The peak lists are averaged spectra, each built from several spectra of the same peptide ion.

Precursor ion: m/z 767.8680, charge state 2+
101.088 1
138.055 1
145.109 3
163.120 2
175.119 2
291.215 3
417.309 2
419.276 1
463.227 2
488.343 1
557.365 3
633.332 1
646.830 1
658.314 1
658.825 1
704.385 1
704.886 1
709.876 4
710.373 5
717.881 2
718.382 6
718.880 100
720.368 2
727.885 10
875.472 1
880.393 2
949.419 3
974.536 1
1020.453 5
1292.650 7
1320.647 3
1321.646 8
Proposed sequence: [iTRAQ4plex]-K[iTRAQ4plex]AS[Phospho]C[Carbamidomethyl]SAVGSGSR
Estimated confidence: confident
Explained intensity: 68%
Cleavages seen: 7 of 11
Protein: MAP/microtubule affinity-regulating kinase 4 (Mark4, Q8CIP4)
Protein positions: 456-467
Labelled peaks:
101.088 1 ?
138.055 1 ?
145.109 3 intact tag
163.120 2 ?
175.119 2 y1
291.215 3 ?
417.309 2 b1
419.276 1 ?
463.227 2 y5
488.343 1 b2
557.365 3 b3-H3PO4
633.332 1 y7
646.830 1 ?
658.314 1 ?
658.825 1 ?
704.385 1 ?
704.886 1 ?
709.876 4 ?
710.373 5 ?
717.881 2 ?
718.382 6 ?
718.880 100 p-H3PO4^2
720.368 2 y8
727.885 10 ?
875.472 1 b6-H3PO4
880.393 2 y9
949.419 3 y10-H3PO4
974.536 1 b7-H3PO4
1020.453 5 y11-H3PO4
1292.650 7 ?
1320.647 3 ?
1321.646 8 ?

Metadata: The sample derives from Mus musculus. MS/MS fragmentation: HCD.